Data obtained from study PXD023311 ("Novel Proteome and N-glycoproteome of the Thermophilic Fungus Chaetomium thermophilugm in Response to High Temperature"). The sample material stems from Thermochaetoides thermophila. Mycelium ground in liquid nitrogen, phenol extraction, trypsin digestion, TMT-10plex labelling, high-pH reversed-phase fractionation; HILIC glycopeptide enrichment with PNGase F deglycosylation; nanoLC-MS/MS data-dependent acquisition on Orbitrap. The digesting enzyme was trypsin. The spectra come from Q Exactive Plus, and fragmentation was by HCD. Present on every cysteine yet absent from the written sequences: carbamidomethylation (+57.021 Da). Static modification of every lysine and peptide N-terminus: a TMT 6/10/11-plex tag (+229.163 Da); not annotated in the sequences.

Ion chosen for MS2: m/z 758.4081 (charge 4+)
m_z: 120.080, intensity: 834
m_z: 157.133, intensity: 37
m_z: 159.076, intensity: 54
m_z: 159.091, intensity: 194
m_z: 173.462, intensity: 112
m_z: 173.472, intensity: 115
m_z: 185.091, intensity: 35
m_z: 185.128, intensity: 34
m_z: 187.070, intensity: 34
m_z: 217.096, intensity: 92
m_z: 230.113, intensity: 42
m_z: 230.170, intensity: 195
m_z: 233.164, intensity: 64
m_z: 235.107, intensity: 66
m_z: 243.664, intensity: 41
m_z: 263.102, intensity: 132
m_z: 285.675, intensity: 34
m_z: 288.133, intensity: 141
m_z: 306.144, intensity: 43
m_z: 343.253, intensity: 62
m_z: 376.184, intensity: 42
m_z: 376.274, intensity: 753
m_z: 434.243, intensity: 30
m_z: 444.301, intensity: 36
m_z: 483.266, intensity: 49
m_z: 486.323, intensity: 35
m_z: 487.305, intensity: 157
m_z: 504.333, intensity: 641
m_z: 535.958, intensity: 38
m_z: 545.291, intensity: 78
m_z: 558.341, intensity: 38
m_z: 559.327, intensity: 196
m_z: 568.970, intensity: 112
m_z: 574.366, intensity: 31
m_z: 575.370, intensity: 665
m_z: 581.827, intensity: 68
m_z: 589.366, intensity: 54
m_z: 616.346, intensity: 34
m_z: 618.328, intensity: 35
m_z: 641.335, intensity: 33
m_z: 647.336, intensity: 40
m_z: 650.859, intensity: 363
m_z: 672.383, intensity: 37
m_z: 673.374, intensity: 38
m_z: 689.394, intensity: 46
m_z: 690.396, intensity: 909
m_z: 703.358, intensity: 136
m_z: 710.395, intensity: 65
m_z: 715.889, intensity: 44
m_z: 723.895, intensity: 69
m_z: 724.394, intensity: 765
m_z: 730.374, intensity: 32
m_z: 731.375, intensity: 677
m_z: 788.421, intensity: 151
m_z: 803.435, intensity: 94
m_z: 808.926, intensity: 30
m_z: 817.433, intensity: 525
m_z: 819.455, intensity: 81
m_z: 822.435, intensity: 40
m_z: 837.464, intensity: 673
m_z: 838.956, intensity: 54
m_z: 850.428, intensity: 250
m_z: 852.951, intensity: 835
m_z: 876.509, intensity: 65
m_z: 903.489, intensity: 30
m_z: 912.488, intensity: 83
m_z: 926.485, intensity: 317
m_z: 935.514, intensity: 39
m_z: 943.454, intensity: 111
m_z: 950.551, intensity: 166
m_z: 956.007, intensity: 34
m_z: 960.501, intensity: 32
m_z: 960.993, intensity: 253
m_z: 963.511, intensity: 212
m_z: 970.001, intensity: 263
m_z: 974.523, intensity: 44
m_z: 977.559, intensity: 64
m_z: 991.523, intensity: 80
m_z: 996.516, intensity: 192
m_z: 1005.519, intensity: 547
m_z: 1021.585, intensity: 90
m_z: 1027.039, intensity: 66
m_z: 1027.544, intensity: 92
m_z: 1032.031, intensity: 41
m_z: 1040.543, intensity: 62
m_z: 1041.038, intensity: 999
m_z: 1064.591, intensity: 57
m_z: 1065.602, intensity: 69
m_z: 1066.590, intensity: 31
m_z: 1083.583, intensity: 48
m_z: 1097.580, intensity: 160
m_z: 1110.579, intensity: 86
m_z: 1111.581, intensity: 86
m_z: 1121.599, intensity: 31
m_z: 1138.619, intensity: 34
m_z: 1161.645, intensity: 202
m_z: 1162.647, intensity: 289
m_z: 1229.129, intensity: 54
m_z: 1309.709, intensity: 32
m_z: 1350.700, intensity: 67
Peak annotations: 376.274 [y1]; 504.333 [y2]; 575.370 [y3]; 690.396 [y4]; 837.464 [y5]; 950.551 [y6]; 1021.585 [y7]; 343.253 [b1]; 444.301 [b2]; 559.327 [b3]; 616.346 [b4]; 731.375 [b5]; 943.454 [b7]; 650.859 [b8++]; 724.394 [b9++]; 817.433 [b10++]; 852.951 [b11++]; 926.485 [b12++]; 970.001 [b13++]; 1005.519 [b14++]; 1041.038 [b15++]; 1097.580 [b16++]; 486.323 [y2-H2O]; 487.305 [y2-NH3]; 558.341 [y3-NH3]; 672.383 [y4-H2O]; 673.374 [y4-NH3]; 819.455 [y5-H2O]; 1161.645 [y9-H2O]; 808.926 [b10-NH3++]; 960.993 [b13-H2O++]; 996.516 [b14-H2O++]; 1032.031 [b15-H2O++]; 157.133 [int(AL-CO)]; 159.076 [int(SA)]; 185.128 [int(AL)]; 187.070 [int(DA)]; 217.096 [int(FS-H2O)]; 230.113 [int(SAA)]; 235.107 [int(FS)]; 263.102 [int(FD)]; 288.133 [int(AFS-H2O)]; 306.144 [int(AFS)]; 376.184 [int(LFD)]; 903.489 [int(PDKFW)]; 974.523 [int(PDKFWA)]; 120.080 [F immonium]; 159.091 [W immonium]; 230.170 [whole tag]; 1162.647 [y9-H2O M+1]
Rank 1: LTDGDPDKFWAFSAALFDAQK
ID confidence: 99%
Elemental formula: C133[13C]12H215N28[15N]3O39
Monoisotopic mass: 3029.6107 Da
Precursor error: -2.4 ppm
Protein's organism: Chaetomium thermophilum
Order taken from the database: P6-D7
Another precursor seems to contribute: WGTEFIFPSTSSISTLIR [z=3] - 589.366 [y5]; 703.358 [b4]; 850.428 [b5]; 876.509 [y8]; 963.511 [b6]; 977.559 [y9]; 1064.591 [y10]; 1110.579 [b7]